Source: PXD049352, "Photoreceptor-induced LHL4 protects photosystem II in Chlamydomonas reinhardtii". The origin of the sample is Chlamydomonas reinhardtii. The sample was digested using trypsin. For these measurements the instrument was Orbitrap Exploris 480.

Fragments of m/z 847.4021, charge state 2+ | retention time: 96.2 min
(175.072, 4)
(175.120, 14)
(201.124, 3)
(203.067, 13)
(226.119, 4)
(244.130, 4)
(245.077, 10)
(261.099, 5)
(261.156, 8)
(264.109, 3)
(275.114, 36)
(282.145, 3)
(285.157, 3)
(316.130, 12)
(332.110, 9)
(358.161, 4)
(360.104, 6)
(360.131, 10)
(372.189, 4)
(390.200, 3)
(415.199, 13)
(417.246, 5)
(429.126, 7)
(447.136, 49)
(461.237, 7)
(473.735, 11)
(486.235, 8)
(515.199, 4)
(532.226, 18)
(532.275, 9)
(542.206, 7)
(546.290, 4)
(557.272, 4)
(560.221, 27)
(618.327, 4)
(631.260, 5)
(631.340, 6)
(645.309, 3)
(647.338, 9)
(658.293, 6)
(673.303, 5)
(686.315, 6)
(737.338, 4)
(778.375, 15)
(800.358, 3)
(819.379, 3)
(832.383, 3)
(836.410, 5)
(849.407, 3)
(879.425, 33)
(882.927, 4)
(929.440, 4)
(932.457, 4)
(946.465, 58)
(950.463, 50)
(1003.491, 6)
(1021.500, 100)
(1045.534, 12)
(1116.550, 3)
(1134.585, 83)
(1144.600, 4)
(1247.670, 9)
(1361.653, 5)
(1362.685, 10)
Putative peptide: SDEDIIAATMTELER - confident, 99%
PTMs: none
Elemental formula: C69H116N18O29S
Protein: Phytoene dehydrogenase (PDS, Q6J213)
Location: 431-445
Precursor neutral mass: 1692.790 Da
Ions assigned: a2 at 175.072, y1 at 175.120, b2 at 203.067, int AAT-18 at 226.119, int AAT at 244.130, int DE at 245.077, b3 at 332.110, int EDI at 358.161, int DED at 360.104, y3 at 417.246, b4-18 at 429.126, b4 at 447.136, a5 at 532.226, b5-18 at 542.206, y4 at 546.290, b5 at 560.221, a6 at 645.309, y5 at 647.338, b6 at 673.303, y6 at 778.375, y7 at 879.425, y8-18 at 932.457, y8 at 950.463, y9-18 at 1003.491, y9 at 1021.500, y10 at 1134.585, y11 at 1247.670, y12 at 1362.685